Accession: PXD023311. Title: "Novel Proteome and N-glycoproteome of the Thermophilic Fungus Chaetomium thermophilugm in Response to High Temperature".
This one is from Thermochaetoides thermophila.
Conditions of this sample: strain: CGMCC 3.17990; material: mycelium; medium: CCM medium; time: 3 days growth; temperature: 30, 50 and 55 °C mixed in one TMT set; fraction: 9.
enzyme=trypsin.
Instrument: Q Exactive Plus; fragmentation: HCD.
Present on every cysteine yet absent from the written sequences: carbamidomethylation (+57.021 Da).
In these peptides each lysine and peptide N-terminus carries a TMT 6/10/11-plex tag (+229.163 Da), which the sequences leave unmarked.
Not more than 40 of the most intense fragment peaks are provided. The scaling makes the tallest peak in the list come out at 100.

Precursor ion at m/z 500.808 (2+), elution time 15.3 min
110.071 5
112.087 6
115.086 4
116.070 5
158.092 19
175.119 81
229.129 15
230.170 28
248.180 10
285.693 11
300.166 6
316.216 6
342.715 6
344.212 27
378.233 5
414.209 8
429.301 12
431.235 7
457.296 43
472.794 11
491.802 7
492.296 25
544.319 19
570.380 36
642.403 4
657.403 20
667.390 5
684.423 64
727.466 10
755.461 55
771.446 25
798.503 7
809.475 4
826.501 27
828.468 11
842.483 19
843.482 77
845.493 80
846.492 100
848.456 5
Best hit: NILNAAR
Est. probability: 99%
Molecular formula: C40[13C]4H78N13[15N]O12
Theoretical neutral mass: 999.6028 Da
Share of listed intensity explained: 59%
Residues whose order the peaks leave open: none
Fragment ions: imm R-NH3 112.087, y1-NH3 158.092, y1 175.119, y2-NH3 229.129, tag ion 230.170, y3-NH3 300.166, a1 316.216, b1 344.212, y4-NH3 414.209, a2 429.301, y4 431.235, b2 457.296, precursor-H2O++ 491.802, precursor-NH3++ 492.296, y5 544.319, b3 570.380, y6 657.403, b4-NH3 667.390, b4 684.423, a5 727.466, b5 755.461, a6 798.503, b6-NH3 809.475, b6 826.501